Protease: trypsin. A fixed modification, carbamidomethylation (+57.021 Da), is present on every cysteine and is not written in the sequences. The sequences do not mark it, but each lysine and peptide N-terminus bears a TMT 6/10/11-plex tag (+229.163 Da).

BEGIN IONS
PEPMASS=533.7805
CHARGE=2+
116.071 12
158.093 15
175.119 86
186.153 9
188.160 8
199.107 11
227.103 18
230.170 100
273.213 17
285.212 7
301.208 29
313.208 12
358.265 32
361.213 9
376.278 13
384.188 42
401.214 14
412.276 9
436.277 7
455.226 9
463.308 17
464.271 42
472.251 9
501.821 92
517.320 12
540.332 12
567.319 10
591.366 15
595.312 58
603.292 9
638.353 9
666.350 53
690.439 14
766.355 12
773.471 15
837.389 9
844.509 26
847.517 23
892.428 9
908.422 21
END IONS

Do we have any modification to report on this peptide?
No, nothing to report.

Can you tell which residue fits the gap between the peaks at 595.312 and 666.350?
They sit 71.038 apart, and that matches alanine (A) (residue mass 71.037).

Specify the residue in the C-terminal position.
Arginine, i.e. R.

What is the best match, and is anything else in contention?
1. AYMAPER (prob. 99%)

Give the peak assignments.
y1 175.119, y3 401.214, y4 472.251, y5 603.292, y6 766.355, b1 301.208, b2 464.271, b3 595.312, b4 666.350, y1-NH3 158.093, y3-NH3 384.188, y4-NH3 455.226, a1 273.213, a2 436.277, a3 567.319, a4 638.353, PE-CO internal 199.107, PE internal 227.103, cleaved tag 230.170

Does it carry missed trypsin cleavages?
None present.

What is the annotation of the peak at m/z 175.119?
m/z 175.119 is identified as y1, representing the last residue (R), charge 1+.

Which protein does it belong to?
Dual specificity mitogen-activated protein kinase kinase 5 (MAP2K5, Q13163), residues 321 to 327 (shared; other genes: 1).